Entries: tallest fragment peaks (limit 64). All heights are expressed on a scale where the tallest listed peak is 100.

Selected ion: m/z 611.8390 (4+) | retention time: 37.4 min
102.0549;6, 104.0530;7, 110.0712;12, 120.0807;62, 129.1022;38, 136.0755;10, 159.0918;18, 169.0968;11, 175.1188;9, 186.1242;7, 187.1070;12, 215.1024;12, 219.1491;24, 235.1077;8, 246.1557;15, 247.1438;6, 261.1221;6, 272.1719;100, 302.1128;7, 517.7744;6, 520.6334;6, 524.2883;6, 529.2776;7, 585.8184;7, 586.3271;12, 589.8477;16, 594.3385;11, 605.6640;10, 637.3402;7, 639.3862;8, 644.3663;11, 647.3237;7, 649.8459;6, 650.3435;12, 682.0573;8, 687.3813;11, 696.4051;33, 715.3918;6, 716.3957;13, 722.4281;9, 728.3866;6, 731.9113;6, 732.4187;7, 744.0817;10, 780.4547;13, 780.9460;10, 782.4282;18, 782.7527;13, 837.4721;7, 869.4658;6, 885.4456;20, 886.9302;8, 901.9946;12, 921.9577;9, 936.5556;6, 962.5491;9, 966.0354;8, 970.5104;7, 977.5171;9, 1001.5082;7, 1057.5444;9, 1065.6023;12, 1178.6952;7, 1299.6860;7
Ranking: {"VDWLKENPANVIETLKQYRK": "near certain, 99%"}
Molecular formula: C111H178N30O32
Error: +1.9 ppm
Share of listed intensity explained: 40%
Cleavages seen: 15 of 19
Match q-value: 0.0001
From protein: Sel1 domain protein repeat-containing protein (Amuc_2163, B2UPU2)
Position in protein: 192-211
Peaks accounted for:
102.0549;6 [immonium E], 104.0530;7 [unknown], 110.0712;12 [unknown], 120.0807;62 [unknown], 129.1022;38 [y(1)-H2O], 136.0755;10 [immonium Y], 159.0918;18 [immonium W], 169.0968;11 [unknown], 175.1188;9 [unknown], 186.1242;7 [unknown], 187.1070;12 [a(2)], 215.1024;12 [b(2)], 219.1491;24 [unknown], 235.1077;8 [unknown], 246.1557;15 [unknown], 247.1438;6 [unknown], 261.1221;6 [unknown], 272.1719;100 [unknown], 302.1128;7 [unknown], 517.7744;6 [unknown], 520.6334;6 [y(13)^3], 524.2883;6 [unknown], 529.2776;7 [unknown], 585.8184;7 [unknown], 586.3271;12 [unknown], 589.8477;16 [y(9)^2], 594.3385;11 [y(4)], 605.6640;10 [unknown], 637.3402;7 [unknown], 639.3862;8 [y(10)^2], 644.3663;11 [y(16)^3], 647.3237;7 [unknown], 649.8459;6 [unknown], 650.3435;12 [unknown], 682.0573;8 [y(17)^3], 687.3813;11 [unknown], 696.4051;33 [y(11)^2], 715.3918;6 [unknown], 716.3957;13 [unknown], 722.4281;9 [y(5)], 728.3866;6 [unknown], 731.9113;6 [y(12)^2], 732.4187;7 [y(12)^2 M+1], 744.0817;10 [y(18)^3], 780.4547;13 [y(13)^2], 780.9460;10 [unknown], 782.4282;18 [y(19)^3], 782.7527;13 [unknown], 837.4721;7 [y(14)^2], 869.4658;6 [unknown], 885.4456;20 [b(7)], 886.9302;8 [unknown], 901.9946;12 [y(15)^2], 921.9577;9 [unknown], 936.5556;6 [y(7)], 962.5491;9 [unknown], 966.0354;8 [y(16)^2], 970.5104;7 [unknown], 977.5171;9 [unknown], 1001.5082;7 [unknown], 1057.5444;9 [unknown], 1065.6023;12 [y(8)], 1178.6952;7 [y(9)], 1299.6860;7 [unknown]

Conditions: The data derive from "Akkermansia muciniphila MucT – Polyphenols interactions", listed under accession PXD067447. The sample was sourced from Akkermansia muciniphila ATCC BAA-835. Recorded for this sample: strain: MucT (ATCC BAA-835); material: cells; medium: basal medium; treatment: vehicle control; time: 21 h. The peptides come from proteins digested with trypsin. The instrument was Orbitrap Exploris 480, and the fragmentation method was HCD.